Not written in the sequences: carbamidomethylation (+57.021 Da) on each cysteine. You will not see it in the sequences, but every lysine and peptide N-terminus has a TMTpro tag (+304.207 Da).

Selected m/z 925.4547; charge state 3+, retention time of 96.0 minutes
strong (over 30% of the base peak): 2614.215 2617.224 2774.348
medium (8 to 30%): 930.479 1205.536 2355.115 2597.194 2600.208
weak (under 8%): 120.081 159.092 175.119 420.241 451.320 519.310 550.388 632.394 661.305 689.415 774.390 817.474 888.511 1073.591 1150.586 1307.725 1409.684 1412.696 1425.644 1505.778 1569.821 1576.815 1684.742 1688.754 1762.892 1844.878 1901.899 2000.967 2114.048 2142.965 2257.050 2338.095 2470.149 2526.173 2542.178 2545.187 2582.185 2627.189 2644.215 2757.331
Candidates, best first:
1. DVLGQAQGVLFDCDGVLWNGER, carrying a sodium ion in place of a proton (+21.982 Da) at an undetermined site (0.90)
Protein match: Chronophin (Pdxp, Q8VD52)
Position in protein: 14-35
Protein's organism: Rattus norvegicus
Neutral mass: 2773.342 Da
Fragment annotation: Imm-F 120.081, Imm-W 159.092, y1 175.119, b1 420.241, b2 519.310, b3 632.394, y5 661.305, b4 689.415, y6 774.390, b5 817.474, b6 888.511, y8 930.479, b8 1073.591, y10 1205.536, b12 1569.821, y14-NH3 1684.742, b14 1844.878, b15 1901.899, b16 2000.967, b17 2114.048, y19 2142.965, y21-NH3 2338.095, y21 2355.115, precursor 2774.348

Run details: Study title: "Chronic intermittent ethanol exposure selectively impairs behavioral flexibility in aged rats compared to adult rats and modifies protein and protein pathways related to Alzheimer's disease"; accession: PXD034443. Sample source (organism): Rattus norvegicus. Conditions of this sample: material: hippocampus; time: aged (70 weeks old at start); tmt mix: ethanol gavage and water gavage rats; fraction: 1. Protease: trypsin. Note that the instrument was Q Exactive HF.